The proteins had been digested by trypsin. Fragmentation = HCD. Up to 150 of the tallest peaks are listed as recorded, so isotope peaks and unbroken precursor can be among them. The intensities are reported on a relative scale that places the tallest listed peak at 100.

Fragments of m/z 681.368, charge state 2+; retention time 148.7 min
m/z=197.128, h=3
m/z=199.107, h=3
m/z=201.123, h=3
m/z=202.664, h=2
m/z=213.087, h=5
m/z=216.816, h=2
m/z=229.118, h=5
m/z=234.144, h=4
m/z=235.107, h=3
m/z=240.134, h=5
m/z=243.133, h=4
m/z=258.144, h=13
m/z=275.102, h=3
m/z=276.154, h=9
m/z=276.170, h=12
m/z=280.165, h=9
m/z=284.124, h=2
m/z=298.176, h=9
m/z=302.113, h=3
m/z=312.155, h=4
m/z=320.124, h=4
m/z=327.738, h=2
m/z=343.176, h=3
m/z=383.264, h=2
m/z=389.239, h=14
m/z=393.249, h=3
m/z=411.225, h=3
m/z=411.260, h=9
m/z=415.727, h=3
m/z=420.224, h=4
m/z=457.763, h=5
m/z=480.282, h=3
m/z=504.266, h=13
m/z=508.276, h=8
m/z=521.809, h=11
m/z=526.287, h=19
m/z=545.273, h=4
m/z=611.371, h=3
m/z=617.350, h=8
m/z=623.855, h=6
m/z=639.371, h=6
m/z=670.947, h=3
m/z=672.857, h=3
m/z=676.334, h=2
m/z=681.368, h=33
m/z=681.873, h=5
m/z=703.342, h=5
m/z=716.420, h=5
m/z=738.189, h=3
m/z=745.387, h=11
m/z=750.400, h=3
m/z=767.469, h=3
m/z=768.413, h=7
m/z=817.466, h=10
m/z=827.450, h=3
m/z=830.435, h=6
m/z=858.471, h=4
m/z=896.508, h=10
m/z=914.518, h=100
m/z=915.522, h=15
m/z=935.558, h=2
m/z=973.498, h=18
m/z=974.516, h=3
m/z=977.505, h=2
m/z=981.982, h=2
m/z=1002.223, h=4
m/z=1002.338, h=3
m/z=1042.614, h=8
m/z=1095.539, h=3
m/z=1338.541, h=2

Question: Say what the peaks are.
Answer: 276.15 (y2 +EK), 389.24 (y3 +L), 504.27 (y4 +D), 617.35 (y5 +I), 716.42 (y6 +V), 817.47 (y7 +T), 914.52 (y8 +P), 457.76 (y8^2), 1042.61 (y9 +K), 521.81 (y9^2), 623.86 (y11^2 +GF), 320.12 (b3 +DGF), 545.27 (b5 +KP), 745.39 (b7 +TV), 858.47 (b8 +I), 973.50 (b9 +D), 258.14 (y2-H2O), 896.51 (y8-H2O), 302.11 (b3-H2O), 672.86 (precursor-NH3^2), 681.37 (precursor^2), 199.11 (internal-PT), 201.12 (internal-TV), 229.12 (internal-ID), 243.13 (internal-LE), 276.17 (internal-FK), 280.17 (internal-PTV-H2O), 298.18 (internal-PTV), 411.26 (internal-PTVI), 526.29 (internal-PTVID), 639.37 (internal-PTVIDL), 681.87 (precursor^2 iso1), 915.52 (y8 iso1)

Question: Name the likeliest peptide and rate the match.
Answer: DGFKPTVIDLEK (0.99)

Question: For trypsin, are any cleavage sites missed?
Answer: No missed cleavages.

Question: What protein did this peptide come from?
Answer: Alpha oxoglutarate ferredoxin oxidoreductase, beta subunit (CT0162, Q8KG08), residues 248 to 259.

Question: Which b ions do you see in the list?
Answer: b3, b5, b7, b8 and b9.